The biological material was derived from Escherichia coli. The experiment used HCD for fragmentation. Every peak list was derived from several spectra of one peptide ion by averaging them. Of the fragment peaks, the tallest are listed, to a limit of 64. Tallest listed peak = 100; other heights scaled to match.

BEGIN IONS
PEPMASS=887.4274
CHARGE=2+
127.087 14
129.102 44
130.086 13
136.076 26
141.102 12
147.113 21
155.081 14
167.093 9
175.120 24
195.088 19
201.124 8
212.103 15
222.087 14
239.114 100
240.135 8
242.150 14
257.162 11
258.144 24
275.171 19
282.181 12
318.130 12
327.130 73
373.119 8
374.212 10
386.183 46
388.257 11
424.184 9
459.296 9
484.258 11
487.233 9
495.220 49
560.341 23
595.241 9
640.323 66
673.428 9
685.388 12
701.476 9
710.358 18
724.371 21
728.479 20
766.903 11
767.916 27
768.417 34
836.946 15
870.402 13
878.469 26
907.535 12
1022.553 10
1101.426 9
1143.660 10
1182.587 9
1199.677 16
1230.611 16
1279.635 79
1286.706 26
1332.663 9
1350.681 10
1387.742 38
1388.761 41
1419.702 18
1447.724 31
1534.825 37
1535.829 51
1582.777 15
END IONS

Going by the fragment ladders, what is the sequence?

Precursor m/z 887.4274 at 2+ works out to 1772.840 Da neutral mass.

The y ladder begins at 19.018 (water plus a proton) and is read from the C-terminus:
y1 147.113: +128.095 = K
y2 275.171: +128.058 = Q
y3 388.257: +113.086 = L/I
y4 459.296: +71.039 = A
y5 560.341: +101.045 = T
y6 673.428: +113.087 = L/I
y8 907.535: +234.107 = a gap that fits A + Y, or F + S, or H + P (order open)
y9 1022.553: +115.018 = D
y ion 1182.587: +160.034 = a gap that fits C + G (order open)
y ion 1279.635: +97.048 = P
y ion 1350.681: +71.046 = A
y ion 1447.724: +97.043 = P
Remainder from the last y ion to MH+: 326.12 = possibly Y + Y

For the b series, read from the N-terminus and start from a proton (1.007):
b2 155.081: +154.074 = a gap that fits G + P (order open)
b3 212.103: +57.022 = G
b4 327.130: +115.027 = D
b5 424.184: +97.054 = P
b6 495.220: +71.036 = A
b ion 1101.426: +606.206 = a stretch of undetermined residues

Partial sequence: [154.074]GDPAP[160.034]D[234.107]LTALQK. L = Leu or Ile.

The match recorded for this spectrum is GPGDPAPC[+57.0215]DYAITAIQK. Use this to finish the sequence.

GP weighs 154.074, for the gap of 154.074.
C[+57.0215] weighs 160.031, for the gap of 160.034.
YA weighs 234.100, for the gap of 234.107.
Whole peptide: calculated 1772.840 Da, measured 1772.840.

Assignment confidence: 99%
Marked peaks:
ion	m/z
y11	1279.635
b4	327.130
y11^2+	640.323
b6	495.220
y1-H2O	129.102
y13	1447.724
imm. Y	136.076
y2-NH3	258.144
y5	560.341
y13^2+	724.371
y1	147.113
y2	275.171
b3	212.103
int IQ	242.150
a2	127.087
b2	155.081
y1-NH3	130.086
y8	907.535
y3	388.257
y2-H2O	257.162
y12	1350.681
y9	1022.553
y12-H2O	1332.663
b5	424.184
y6	673.428
y4	459.296
b11	1101.426
y10	1182.587
int PC[+57.0215]D	373.119